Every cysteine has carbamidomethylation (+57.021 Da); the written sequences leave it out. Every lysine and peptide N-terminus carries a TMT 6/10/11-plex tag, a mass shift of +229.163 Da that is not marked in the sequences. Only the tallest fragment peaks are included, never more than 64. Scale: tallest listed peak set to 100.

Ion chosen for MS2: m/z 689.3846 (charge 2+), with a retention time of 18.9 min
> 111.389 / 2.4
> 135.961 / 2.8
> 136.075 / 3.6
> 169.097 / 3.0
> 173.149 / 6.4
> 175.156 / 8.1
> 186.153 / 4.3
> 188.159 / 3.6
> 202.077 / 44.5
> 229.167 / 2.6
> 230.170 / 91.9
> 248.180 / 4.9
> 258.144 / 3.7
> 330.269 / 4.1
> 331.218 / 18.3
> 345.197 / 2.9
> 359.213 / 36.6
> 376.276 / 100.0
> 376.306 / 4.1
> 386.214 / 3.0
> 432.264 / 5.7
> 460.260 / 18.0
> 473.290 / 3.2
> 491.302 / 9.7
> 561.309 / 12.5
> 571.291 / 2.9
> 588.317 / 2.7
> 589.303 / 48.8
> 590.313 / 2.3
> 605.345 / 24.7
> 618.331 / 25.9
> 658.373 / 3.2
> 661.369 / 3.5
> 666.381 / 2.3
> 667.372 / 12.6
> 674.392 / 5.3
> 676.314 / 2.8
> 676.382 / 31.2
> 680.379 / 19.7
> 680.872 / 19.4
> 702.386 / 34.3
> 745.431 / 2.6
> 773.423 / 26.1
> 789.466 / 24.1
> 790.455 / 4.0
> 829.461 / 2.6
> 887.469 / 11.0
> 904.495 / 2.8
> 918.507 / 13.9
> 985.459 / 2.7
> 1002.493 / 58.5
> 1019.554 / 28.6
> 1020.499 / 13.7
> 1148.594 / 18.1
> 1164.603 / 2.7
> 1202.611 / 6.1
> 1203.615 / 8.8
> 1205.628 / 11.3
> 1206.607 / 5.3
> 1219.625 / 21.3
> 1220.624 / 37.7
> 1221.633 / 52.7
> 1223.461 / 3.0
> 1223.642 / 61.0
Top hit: ETELANDK
Posterior probability: 99%
Modifications: only the fixed ones | Molecular formula: C53[13C]8H102N12[15N]2O21 | Mass error: -0.5 ppm | Matched intensity: 62% | Cleavages seen: 7 of 7 | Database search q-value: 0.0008
Assigned peaks: 230.170 -> cleaved tag; 331.218 -> a1; 359.213 -> b1; 376.276 -> y1; 432.264 -> a2; 460.260 -> b2; 473.290 -> y2-H2O; 491.302 -> y2; 561.309 -> a3; 571.291 -> b3-H2O; 588.317 -> y3-NH3; 589.303 -> b3; 605.345 -> y3; 658.373 -> y4-H2O; 674.392 -> a4; 676.382 -> y4; 680.379 -> p-H2O++; 680.872 -> p-NH3++; 702.386 -> b4; 745.431 -> a5; 773.423 -> b5; 789.466 -> y5; 887.469 -> b6; 918.507 -> y6; 985.459 -> b7-NH3; 1002.493 -> b7; 1019.554 -> y7

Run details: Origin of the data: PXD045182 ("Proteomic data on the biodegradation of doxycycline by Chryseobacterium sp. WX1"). The sample material stems from Chryseobacterium sp. P567. Sample conditions: strain: WX1; material: cells; time: 24 h; medium: doxycycline degradation medium. enzyme=trypsin. Setup: Orbitrap Exploris 480, HCD.